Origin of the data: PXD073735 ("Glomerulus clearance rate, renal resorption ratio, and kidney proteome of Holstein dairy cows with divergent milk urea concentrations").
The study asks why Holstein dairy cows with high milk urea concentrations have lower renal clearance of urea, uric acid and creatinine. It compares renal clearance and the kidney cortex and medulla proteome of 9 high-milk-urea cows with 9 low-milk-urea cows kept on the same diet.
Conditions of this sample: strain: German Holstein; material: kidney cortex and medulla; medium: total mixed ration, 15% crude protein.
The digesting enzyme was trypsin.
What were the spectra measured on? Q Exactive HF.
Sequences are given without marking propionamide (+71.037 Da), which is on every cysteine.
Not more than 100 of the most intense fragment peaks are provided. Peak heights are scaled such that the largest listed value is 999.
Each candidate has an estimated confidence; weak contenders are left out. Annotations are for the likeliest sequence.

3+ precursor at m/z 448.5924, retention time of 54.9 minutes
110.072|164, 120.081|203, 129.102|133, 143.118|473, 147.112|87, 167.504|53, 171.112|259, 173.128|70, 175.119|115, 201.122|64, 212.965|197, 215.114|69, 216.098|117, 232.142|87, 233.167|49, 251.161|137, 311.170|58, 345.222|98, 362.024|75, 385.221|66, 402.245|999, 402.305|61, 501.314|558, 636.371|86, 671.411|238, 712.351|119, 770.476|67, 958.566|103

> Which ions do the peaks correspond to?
{"143.12": "a2", "171.11": "b2", "173.13": "internal LS-CO", "175.12": "y1", "201.12": "internal LS", "215.11": "y2-NH3", "216.10": "internal SQ", "232.14": "y2", "251.16": "y5++", "345.22": "y3", "385.22": "y4-NH3", "402.25": "y4", "501.31": "y5", "671.41": "y7", "712.35": "b8-H2O", "770.48": "y8", "958.57": "y10"}

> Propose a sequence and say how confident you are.
  GLSQSTVGIVGLGR (prob. 0.99)

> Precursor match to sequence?
Error in ppm: -1.1 (calculated m/z 448.5929).

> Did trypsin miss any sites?
No missed sites.

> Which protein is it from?
Glyoxylate reductase/hydroxypyruvate reductase (GRHPR, F1MB84), residues 150 to 163.

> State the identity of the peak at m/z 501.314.
Identity of m/z 501.314: y5 - the last 5 residues (VGLGR), charge 1+.